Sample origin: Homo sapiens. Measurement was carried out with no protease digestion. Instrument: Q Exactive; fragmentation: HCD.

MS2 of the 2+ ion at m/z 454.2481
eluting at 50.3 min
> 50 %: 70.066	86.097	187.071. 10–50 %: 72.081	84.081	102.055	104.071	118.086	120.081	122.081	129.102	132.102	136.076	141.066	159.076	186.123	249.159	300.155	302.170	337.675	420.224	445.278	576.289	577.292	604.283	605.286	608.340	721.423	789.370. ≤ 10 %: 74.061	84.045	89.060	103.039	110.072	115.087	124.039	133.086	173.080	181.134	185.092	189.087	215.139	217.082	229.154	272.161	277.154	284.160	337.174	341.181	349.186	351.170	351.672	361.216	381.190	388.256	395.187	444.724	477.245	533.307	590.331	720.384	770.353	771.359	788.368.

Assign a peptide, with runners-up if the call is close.
  GELYGKAGL - 99%

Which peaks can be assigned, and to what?
imm. L/I at 86.097, b(2)+ at 187.071, y(6)+ at 608.340, y(5)+ at 445.278, a(2)+ at 159.076, y(1)+ at 132.102, y(7)+ at 721.423, imm. K-NH3 at 84.081, imm. Y at 136.076, imm. E at 102.055, b(3)+ at 300.155, int YGKA at 420.224, b(7)-NH3++ at 351.672, int YGK at 349.186, imm. E-H2O at 84.045, y(4)+ at 388.256, y(7)++ at 361.216, a(3)+ at 272.161

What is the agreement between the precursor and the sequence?
We calculate m/z 454.2478, so the error is +0.6 ppm.